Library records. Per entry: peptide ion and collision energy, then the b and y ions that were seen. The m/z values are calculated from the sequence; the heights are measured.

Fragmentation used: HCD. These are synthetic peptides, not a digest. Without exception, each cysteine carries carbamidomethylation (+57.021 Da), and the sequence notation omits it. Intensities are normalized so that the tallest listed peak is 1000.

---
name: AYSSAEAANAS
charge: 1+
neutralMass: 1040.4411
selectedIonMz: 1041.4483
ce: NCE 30
Mz: [235.108, 322.140, 480.209, 609.251, 680.289, 751.326, 865.369, 936.406]
h: [290, 710, 487, 921, 1000, 737, 434, 737]
assignment: ["b2", "b3", "b5", "b6", "b7", "b8", "b9", "b10"]

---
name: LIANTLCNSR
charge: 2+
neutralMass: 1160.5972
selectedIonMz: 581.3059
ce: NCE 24
Mz: [175.119, 227.175, 262.151, 298.213, 375.682, 376.194, 412.255, 432.703, 468.222, 513.303, 524.764, 536.225, 626.387, 649.309, 750.356, 864.399, 935.436, 1048.520]
h: [10, 480, 20, 120, 10, 40, 40, 20, 140, 50, 80, 210, 20, 190, 180, 280, 1000, 30]
assignment: ["y1", "b2", "y2", "b3", "y6++", "y3", "b4", "y7++", "y8++", "b5", "y9++", "y4", "b6", "y5", "y6", "y7", "y8", "y9"]

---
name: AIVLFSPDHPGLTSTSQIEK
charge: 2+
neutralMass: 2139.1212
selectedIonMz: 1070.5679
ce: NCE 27
Mz: [185.128, 276.155, 284.197, 389.239, 397.281, 544.349, 631.381, 755.381, 798.897, 872.431, 893.457, 928.973, 978.507, 980.520, 1160.616, 1297.675, 1509.754, 1596.786, 1743.855]
h: [314, 229, 943, 229, 457, 314, 400, 343, 343, 314, 171, 400, 343, 628, 1000, 371, 829, 543, 257]
assignment: ["b2", "y2", "b3", "y3", "b4", "b5", "b6", "y14++", "y15++", "y16++", "y8", "y17++", "y18++", "b9", "y11", "y12", "y14", "y15", "y16"]

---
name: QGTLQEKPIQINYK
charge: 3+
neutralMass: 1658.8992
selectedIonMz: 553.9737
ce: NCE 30
Mz: [147.113, 186.087, 287.135, 310.176, 400.219, 424.219, 438.253, 498.280, 502.300, 528.278, 537.303, 566.822, 630.851, 657.320, 665.362, 687.393, 737.917, 766.428, 778.446, 875.499, 1003.594, 1132.636]
h: [180, 80, 50, 220, 90, 300, 530, 10, 250, 30, 330, 180, 270, 20, 410, 200, 100, 150, 160, 1000, 60, 40]
assignment: ["y1", "b2", "b3", "y2", "b4", "y3", "y7++", "b9++", "y8++", "b5", "y4", "y9++", "y10++", "b6", "y5", "y11++", "y12++", "y13++", "y6", "y7", "y8", "y9"]

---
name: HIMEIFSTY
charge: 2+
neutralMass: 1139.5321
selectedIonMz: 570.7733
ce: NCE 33
Mz: [182.081, 251.150, 283.129, 370.161, 382.191, 429.713, 511.233, 624.317, 630.313, 771.386, 858.418, 959.466]
h: [740, 450, 430, 30, 110, 10, 800, 1000, 30, 340, 90, 30]
assignment: ["y1", "b2", "y2", "y3", "b3", "b7++", "b4", "b5", "y5", "b6", "b7", "b8"]

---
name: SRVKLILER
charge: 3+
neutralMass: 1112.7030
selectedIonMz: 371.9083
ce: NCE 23
Mz: [175.119, 244.140, 265.668, 292.698, 304.162, 322.211, 343.209, 349.240, 417.246, 471.304, 530.330, 584.388, 643.414]
h: [77, 38, 115, 346, 154, 38, 77, 269, 1000, 385, 461, 192, 77]
assignment: ["y1", "b2", "y4++", "b5++", "y2", "y5++", "b3", "b6++", "y3", "b4", "y4", "b5", "y5"]

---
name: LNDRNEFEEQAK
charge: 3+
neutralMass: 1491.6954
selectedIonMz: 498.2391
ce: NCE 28
Mz: [147.113, 218.150, 228.134, 307.156, 346.208, 371.678, 376.185, 445.212, 475.251, 575.778, 604.294, 613.305, 633.291, 673.802, 690.313, 742.348, 751.362, 889.416]
h: [40, 60, 60, 10, 40, 50, 40, 10, 150, 60, 310, 30, 430, 20, 1000, 120, 130, 20]
assignment: ["y1", "y2", "b2", "b5++", "y3", "b6++", "y6++", "b7++", "y4", "y9++", "y5", "b5", "y10++", "b11++", "y11++", "b6", "y6", "b7"]

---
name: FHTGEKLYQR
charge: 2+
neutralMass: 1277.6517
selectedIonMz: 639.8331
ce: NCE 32
Mz: [175.119, 285.135, 303.178, 386.182, 443.204, 466.241, 497.769, 566.299, 572.246, 579.325, 700.341, 707.420, 813.425, 836.462, 893.484, 994.532, 1104.547]
h: [100, 1000, 20, 120, 10, 70, 100, 350, 30, 70, 10, 130, 20, 50, 440, 940, 10]
assignment: ["y1", "b2", "y2", "b3", "b4", "y3", "y8++", "y9++", "b5", "y4", "b6", "y5", "b7", "y6", "y7", "y8", "b9"]

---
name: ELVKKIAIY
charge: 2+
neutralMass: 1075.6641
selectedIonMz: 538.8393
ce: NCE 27
Mz: [182.081, 243.134, 295.165, 342.202, 366.202, 368.242, 391.760, 417.776, 448.302, 470.297, 474.318, 479.286, 598.392, 607.381, 711.476, 735.476, 782.513, 834.545, 895.598]
h: [1000, 946, 548, 129, 54, 43, 21, 495, 280, 21, 376, 21, 65, 183, 108, 323, 258, 312, 204]
assignment: ["y1", "b2", "y2", "b3", "y3", "y6++", "b7++", "y7++", "b8++", "b4", "y8++", "y4", "b5", "y5", "b6", "y6", "b7", "y7", "b8"]